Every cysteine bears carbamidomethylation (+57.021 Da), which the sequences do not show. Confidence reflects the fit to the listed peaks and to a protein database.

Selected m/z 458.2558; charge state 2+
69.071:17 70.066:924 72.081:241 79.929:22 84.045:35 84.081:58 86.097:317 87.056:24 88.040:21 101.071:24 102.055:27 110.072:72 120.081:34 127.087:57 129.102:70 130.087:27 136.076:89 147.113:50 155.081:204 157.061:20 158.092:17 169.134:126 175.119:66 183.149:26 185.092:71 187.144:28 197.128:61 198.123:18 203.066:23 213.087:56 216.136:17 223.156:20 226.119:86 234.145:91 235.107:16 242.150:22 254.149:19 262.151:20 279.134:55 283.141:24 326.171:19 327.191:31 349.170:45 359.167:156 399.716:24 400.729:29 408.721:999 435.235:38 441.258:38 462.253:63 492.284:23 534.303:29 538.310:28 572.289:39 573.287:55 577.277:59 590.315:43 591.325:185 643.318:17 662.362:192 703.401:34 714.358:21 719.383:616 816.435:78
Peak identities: 70.066 imm. P; 72.081 imm. V; 127.087 PG-CO internal; 136.076 imm. Y; 155.081 PG internal; 169.134 a2+; 197.128 b2+; 226.119 PGA internal; 254.149 b3+; 279.134 y2+; 283.141 PGAG internal; 408.721 y8++; 435.235 y3+; 534.303 y4+; 538.310 PGAGVR internal; 591.325 y5+; 662.362 y6+; 719.383 y7+; 816.435 y8+
Possible identities: {"VPGAGVRPY": "99%"}
Precursor error: -0.4 ppm | Backbone bonds with an ion: 7 of 8 | Protein match: Cephalosporin-C deacetylase (PBR_0355, D8DY06) | Protein positions: 175-183 | Species: Segatella baroniae | Termini: one end was not made by the enzyme | Residues the ladder does not order: P8-Y9

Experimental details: The sample was prepared from Segatella baroniae B14. Sample details: strain: B14; material: cells; medium: M2-B. The protein sample was treated with trypsin for digestion. These are HCD spectra acquired on Q Exactive HF.